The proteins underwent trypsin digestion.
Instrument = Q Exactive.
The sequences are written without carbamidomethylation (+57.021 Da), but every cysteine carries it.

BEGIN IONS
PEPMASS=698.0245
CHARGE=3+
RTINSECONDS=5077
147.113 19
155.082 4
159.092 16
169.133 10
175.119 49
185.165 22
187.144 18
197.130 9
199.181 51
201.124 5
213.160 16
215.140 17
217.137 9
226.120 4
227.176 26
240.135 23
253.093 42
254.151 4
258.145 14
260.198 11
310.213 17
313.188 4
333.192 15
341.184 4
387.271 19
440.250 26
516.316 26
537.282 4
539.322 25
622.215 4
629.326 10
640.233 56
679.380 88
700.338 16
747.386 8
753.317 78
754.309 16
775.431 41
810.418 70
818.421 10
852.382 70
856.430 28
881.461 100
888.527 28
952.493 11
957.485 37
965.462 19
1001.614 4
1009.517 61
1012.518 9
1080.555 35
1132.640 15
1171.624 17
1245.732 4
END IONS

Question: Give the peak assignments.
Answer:
mz,ion
175.119,y1 +R
387.271,y3 +LV
516.316,y4 +E
679.380,y5 +Y
810.418,y6 +M
952.493,y8 +AA
1009.517,y9 +G
1080.555,y10 +A
341.184,b4
440.250,b5 +V
539.322,b6 +V
1012.518,b11
226.120,b3-18
313.188,a4
254.151,int. GPV

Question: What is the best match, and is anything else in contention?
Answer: VSGPVVVADGMAGAAMYELVR
Reliability: 99%
Other contenders: nothing close

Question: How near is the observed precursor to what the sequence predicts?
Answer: The theoretical m/z is 698.0237, which gives an error of +1.1 ppm.

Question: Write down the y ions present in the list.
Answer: y1, y3, y4, y5, y6, y8, y9 and y10.